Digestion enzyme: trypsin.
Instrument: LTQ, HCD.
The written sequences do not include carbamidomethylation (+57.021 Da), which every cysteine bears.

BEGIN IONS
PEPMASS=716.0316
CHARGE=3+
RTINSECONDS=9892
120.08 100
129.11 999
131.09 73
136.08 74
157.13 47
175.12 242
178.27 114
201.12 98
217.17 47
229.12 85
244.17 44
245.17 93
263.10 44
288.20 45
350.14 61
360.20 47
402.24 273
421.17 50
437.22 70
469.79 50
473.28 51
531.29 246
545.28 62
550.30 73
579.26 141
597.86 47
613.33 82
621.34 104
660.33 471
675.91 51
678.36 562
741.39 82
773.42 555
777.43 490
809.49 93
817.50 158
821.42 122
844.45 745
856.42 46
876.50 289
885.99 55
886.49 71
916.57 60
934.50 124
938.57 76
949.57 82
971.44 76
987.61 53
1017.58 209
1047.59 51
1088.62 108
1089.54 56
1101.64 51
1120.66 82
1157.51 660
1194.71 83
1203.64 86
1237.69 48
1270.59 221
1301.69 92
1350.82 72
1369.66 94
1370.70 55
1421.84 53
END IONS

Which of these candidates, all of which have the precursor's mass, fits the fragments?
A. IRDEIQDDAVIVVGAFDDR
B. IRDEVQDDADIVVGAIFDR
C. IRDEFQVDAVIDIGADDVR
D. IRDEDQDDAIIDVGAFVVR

Answer: B (IRDEVQDDADIVVGAIFDR). Matches (b and y ions) = 1 for A, 15 for B, 1 for C and 1 for D.

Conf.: high
Fragment matches: y1 175.12, y3 437.22, y4 550.30, y5 621.34, y6 678.36, y7 777.43, y8 876.50, b5 613.33, b6 741.39, b7 856.42, b8 971.44, b10 1157.51, b10++ 579.26, b11 1270.59, b12 1369.66, immonium F 120.08